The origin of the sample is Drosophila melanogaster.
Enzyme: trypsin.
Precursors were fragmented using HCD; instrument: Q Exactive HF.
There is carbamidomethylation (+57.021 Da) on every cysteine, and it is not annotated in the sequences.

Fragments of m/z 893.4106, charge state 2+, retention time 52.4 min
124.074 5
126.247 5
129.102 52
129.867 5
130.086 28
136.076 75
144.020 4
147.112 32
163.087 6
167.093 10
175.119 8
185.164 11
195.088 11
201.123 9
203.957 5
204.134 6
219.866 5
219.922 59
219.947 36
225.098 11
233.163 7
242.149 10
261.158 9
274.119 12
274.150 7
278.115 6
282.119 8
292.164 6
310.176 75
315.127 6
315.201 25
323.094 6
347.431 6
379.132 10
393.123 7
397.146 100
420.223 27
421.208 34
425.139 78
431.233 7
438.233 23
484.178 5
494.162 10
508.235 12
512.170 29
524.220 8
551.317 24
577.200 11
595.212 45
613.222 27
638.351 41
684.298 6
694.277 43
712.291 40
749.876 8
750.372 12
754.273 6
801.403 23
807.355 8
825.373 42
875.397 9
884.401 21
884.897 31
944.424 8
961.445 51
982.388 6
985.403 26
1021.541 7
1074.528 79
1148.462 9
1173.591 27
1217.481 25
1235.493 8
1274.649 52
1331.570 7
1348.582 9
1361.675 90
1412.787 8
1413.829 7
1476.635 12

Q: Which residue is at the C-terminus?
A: Residue: lysine (K).

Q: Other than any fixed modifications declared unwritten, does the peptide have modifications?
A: No, there is none to report.

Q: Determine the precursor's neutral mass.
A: Neutral mass: 1784.807 Da; formula: (m/z − 1.00728) × 2.

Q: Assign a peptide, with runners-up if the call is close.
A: DDGHSTVLCYSLQYK
Estimated confidence: very high, 99%

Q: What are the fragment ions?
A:
147.112,y1 +K
310.176,y2 +Y
438.233,y3 +Q
551.317,y4 +L
638.351,y5 +S
801.403,y6 +Y
961.445,y7 +C
1074.528,y8 +L
1173.591,y9 +V
1274.649,y10 +T
1361.675,y11 +S
749.876,y12²⁺ +H
425.139,b4
512.170,b5 +S
613.222,b6 +T
712.291,b7 +V
825.373,b8 +L
985.403,b9 +C
1148.462,b10 +Y
1235.493,b11 +S
1348.582,b12 +L
1476.635,b13 +Q
129.102,y1-H2O
130.086,y1-NH3
292.164,y2-H2O
420.223,y3-H2O
421.208,y3-NH3
944.424,y7-NH3
494.162,b5-H2O
595.212,b6-H2O
694.277,b7-H2O
807.355,b8-H2O
1217.481,b11-H2O
397.146,a4
484.178,a5
684.298,a7
884.401,precursor-H2O²⁺
884.897,precursor-NH3²⁺
167.093,int GH-CO
195.088,int GH
201.123,int TV
225.098,int HS
242.149,int LQ
274.119,int LC
282.119,int GHS
524.220,int LCYS
136.076,Imm-Y
750.372,y12²⁺ isotope